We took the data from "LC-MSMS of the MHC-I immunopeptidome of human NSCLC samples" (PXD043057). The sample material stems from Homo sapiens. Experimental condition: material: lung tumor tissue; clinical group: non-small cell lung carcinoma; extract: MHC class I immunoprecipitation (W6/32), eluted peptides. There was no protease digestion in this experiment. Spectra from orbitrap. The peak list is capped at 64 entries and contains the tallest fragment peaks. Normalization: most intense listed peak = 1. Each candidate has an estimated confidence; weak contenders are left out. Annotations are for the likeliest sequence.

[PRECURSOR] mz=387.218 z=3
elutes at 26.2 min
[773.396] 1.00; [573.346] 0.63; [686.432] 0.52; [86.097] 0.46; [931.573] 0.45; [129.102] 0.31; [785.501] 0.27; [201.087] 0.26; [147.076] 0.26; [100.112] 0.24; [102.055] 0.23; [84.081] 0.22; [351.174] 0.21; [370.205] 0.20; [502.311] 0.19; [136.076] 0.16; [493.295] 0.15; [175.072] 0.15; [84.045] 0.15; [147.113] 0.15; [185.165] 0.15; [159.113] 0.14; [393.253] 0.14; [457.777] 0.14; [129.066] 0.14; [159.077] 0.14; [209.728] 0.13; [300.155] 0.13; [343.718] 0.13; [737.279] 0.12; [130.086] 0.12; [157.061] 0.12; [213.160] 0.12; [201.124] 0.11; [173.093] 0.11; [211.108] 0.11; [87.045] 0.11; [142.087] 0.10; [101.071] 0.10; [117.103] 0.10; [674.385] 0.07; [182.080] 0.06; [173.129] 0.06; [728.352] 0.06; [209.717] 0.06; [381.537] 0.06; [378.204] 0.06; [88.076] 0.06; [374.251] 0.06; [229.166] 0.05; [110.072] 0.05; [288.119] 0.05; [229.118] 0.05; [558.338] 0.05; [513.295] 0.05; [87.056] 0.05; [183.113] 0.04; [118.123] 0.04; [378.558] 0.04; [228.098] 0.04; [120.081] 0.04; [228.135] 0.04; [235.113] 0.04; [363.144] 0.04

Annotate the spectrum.
84.045 immonium E-H2O
84.081 immonium K-NH3
86.097 immonium L/I
101.071 immonium Q
102.055 immonium E
129.102 y1-H2O
130.086 y1-NH3
147.076 a2
147.113 y1
157.061 b2-H2O
175.072 b2
228.098 b3-H2O
288.119 internal SAE
300.155 internal AEV
343.718 y6²⁺
374.251 y3
393.253 y7²⁺
457.777 y8²⁺
493.295 y9²⁺
502.311 y4
573.346 y5
686.432 y6
785.501 y7

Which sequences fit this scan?
1. SSAEVIAQARK, probability 0.99

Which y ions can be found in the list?
y1, y3, y4, y5, y6, y7, y8 and y9.

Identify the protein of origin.
Dihydropyrimidinase-related protein 2 (DPYSL2, Q16555), residues 259 to 269.

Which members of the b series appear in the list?
b2.